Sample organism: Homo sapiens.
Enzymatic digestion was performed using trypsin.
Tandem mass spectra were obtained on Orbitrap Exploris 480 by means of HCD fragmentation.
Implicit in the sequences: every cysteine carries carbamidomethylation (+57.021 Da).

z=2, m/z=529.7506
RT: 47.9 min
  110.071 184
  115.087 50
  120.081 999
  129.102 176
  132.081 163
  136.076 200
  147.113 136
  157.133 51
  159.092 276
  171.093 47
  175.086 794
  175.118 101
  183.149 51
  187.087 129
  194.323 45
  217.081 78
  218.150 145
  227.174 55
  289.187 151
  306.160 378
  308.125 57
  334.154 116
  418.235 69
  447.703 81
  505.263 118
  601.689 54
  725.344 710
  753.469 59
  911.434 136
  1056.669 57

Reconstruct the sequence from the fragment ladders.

The neutral mass calculated from the precursor m/z 529.7506 and charge 2+ is 1057.487 Da.

Here is the y series, read from the C-terminus and starting from water plus a proton (19.018):
y1 147.113: +128.095 = K
y2 218.150: +71.037 = A
y3 289.187: +71.037 = A
y4 418.235: +129.048 = E
y5 505.263: +87.028 = S
y7 725.344: +220.081 = tentatively G + Y, order unknown
y8 911.434: +186.090 = W
How far from the last y ion to MH+? 147.06 = F

From these steps alone: FW[gap 220.081]SEAAK.

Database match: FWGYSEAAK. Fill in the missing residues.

GY accounts for the 220.081 gap (calc. 220.085).
Its calculated mass is 1057.487 Da, and the precursor gives 1057.487.

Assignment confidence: 0.99
Fragment annotation:
  120.081 F immonium
  129.102 y1-H2O
  136.076 Y immonium
  147.113 y1
  159.092 W immonium
  217.081 SE internal
  218.150 y2
  289.187 y3
  306.160 a2
  308.125 GYS internal
  334.154 b2
  418.235 y4
  447.703 y8-NH3++
  505.263 y5
  725.344 y7
  911.434 y8